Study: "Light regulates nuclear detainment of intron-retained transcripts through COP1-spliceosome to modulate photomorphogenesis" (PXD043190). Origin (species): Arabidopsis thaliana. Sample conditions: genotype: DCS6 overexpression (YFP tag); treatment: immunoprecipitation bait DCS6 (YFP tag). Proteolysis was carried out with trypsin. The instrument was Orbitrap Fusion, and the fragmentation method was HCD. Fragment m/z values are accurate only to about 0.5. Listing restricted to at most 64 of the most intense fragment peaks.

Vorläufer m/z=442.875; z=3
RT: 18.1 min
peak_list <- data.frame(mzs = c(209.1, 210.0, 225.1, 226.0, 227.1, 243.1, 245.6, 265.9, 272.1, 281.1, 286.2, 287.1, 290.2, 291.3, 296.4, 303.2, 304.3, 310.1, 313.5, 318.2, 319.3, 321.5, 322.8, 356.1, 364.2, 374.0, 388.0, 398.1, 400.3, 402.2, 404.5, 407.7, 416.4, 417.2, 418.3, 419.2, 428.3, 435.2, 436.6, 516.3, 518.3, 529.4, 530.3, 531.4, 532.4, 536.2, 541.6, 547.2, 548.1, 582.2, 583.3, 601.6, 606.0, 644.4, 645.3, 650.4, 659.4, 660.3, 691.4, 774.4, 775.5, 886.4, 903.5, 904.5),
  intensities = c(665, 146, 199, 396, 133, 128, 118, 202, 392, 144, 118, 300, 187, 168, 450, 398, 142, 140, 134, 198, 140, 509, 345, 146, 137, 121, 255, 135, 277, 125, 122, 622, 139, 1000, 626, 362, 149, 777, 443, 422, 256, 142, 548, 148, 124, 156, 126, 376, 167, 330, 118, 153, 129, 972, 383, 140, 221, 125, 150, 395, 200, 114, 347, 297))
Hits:
- RDYM(ox)TPEDRK, 99%
Mods: oxidation on M4 | Formula: C54H87N17O20S | Intensity explained: 34% | Bonds covered: 7 of 9 | Observed mass: 1325.603 Da | Order not fixed by the main ion series: R1-D2, R9-K10
Annotation: {"303.2": "y2", "418.3": "y3", "547.2": "y4", "644.4": "y5", "322.8": "y5 2+", "272.1": "b2", "435.2": "b3", "582.2": "b4", "286.2": "y2-NH3", "417.2": "b3-H2O", "548.1": "y4 isotope", "583.3": "b4 isotope", "645.3": "y5 isotope"}